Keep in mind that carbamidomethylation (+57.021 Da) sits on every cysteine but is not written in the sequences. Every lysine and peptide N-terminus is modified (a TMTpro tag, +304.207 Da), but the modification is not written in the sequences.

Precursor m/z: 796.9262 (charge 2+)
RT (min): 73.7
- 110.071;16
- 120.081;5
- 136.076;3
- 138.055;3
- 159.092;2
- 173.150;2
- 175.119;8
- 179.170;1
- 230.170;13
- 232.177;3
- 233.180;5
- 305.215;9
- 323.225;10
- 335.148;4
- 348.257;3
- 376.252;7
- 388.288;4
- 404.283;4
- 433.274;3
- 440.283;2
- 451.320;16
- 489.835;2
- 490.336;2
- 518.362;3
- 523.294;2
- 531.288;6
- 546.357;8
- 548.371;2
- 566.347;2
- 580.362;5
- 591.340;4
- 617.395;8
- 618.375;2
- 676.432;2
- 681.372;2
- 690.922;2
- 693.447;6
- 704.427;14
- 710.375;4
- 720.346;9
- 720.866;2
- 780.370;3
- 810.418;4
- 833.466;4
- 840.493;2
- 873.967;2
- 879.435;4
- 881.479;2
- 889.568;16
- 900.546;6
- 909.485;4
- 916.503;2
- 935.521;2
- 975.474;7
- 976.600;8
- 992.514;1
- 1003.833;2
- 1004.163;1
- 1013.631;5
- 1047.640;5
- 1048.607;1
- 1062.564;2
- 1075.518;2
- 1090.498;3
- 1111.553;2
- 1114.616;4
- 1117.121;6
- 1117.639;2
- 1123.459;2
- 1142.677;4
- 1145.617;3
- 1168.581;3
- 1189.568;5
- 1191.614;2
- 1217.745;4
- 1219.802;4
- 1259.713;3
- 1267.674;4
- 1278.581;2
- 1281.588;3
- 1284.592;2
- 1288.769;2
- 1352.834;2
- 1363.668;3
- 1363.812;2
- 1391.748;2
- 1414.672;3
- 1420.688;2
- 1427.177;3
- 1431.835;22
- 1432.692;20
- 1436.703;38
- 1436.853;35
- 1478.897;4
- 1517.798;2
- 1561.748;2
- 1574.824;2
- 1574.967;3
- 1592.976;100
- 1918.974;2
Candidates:
  VVDSIEDEVQR - fairly confident
PTMs: only the fixed ones; Molecular formula: C61[13C]7H114N16[15N]2O25; Bonds covered: 6 of 10; Precursor neutral mass: 1591.838 Da
Identified fragments: intact tag (305.215); y1+ (175.119); y8+ (975.474); y4+ (531.288); y10+ (1189.568); b1+ (404.283); y9+ (1090.498); b3+ (618.375); b7+ (1062.564); b8+ (1191.614)
Apparently also in the isolation window: KLQIQCVVEDDK [z=3] - y1+ (451.320); y2+ (566.347); y3+ (681.372); y4+ (810.418); y5+ (909.485); y7+ (1168.581); b5+ (1219.802); b7+ (1478.897)

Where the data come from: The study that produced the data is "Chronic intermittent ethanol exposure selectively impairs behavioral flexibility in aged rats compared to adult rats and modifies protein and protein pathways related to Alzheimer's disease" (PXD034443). The sample analysed here came from Rattus norvegicus. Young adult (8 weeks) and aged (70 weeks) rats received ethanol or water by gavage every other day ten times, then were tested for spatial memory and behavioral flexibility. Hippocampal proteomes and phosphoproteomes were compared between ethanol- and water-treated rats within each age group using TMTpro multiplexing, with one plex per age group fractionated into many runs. Experimental condition: material: hippocampus; time: young adult (8 weeks old at start); tmt mix: ethanol gavage and water gavage rats; fraction: 8. The digest was prepared with trypsin. The instrument in this experiment was Q Exactive HF.